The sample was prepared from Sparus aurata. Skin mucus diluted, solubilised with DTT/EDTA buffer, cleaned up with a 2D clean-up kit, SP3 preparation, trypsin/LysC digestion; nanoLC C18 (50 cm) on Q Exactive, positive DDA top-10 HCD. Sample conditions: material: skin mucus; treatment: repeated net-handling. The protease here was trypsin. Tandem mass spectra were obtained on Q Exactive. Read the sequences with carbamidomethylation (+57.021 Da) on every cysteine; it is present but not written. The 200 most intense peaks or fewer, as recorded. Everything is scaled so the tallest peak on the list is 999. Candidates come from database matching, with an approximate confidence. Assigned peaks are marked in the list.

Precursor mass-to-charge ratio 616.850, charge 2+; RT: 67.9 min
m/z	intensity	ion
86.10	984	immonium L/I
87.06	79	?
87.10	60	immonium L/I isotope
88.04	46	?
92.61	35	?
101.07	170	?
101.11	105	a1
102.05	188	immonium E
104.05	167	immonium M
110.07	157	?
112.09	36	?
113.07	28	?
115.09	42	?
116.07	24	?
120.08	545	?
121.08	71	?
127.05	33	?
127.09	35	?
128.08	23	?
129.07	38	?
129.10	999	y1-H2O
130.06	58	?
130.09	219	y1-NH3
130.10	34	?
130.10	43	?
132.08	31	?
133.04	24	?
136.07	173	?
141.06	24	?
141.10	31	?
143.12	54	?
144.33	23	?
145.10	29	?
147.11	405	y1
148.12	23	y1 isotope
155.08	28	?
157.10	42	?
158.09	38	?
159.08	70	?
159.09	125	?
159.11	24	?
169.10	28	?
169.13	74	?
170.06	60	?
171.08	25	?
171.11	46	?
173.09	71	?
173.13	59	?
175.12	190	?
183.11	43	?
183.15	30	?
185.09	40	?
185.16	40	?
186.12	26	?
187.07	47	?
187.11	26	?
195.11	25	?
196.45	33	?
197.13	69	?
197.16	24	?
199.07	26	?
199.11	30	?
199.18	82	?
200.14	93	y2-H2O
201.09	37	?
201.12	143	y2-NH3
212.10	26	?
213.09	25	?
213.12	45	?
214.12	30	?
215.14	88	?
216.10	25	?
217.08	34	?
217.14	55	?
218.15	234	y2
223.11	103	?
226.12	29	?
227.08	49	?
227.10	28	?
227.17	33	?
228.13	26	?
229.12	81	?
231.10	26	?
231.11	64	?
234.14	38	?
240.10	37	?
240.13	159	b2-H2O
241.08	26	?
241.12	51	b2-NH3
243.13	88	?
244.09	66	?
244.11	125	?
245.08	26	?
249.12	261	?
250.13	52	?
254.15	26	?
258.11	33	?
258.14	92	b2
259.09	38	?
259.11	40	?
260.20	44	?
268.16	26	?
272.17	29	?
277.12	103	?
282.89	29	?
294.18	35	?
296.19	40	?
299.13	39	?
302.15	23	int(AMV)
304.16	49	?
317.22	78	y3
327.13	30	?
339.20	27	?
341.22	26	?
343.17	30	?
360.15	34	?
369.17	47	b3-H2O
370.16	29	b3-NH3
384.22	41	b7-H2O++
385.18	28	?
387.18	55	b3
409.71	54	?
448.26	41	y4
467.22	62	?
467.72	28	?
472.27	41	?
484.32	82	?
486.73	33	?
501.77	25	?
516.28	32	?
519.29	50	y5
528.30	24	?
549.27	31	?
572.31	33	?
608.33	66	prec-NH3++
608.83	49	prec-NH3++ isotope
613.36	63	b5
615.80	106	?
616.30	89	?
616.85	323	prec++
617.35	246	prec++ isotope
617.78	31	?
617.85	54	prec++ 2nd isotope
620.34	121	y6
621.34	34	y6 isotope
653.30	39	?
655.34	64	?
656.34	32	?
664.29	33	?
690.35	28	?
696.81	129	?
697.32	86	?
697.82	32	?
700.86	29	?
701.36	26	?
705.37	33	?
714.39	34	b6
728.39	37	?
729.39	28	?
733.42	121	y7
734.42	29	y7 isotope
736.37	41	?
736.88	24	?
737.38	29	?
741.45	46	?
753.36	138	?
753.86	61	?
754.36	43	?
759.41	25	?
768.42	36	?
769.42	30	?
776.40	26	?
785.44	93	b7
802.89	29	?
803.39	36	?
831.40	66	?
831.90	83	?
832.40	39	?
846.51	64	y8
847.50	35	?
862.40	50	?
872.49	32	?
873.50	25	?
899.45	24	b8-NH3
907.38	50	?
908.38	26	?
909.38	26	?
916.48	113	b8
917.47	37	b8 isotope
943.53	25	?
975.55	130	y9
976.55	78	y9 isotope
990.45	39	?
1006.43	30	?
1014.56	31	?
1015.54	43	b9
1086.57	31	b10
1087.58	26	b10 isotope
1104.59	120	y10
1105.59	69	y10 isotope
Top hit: KEELLTAMVAK (0.99)
Molecular formula: C54H97N13O17S | Theoretical neutral mass: 1231.6846 Da | Protein: Coronin (CORO7, A0A671Y994) | Location: 897-907 | Measured neutral mass: 1231.685 Da
Likely also present: DLKPSNLAVNEDCELK/3 at m/z 615.64, with b2 229.12, y2 260.20, y4 549.27, b6 655.34, y5 664.29, b7 768.42, y7 907.38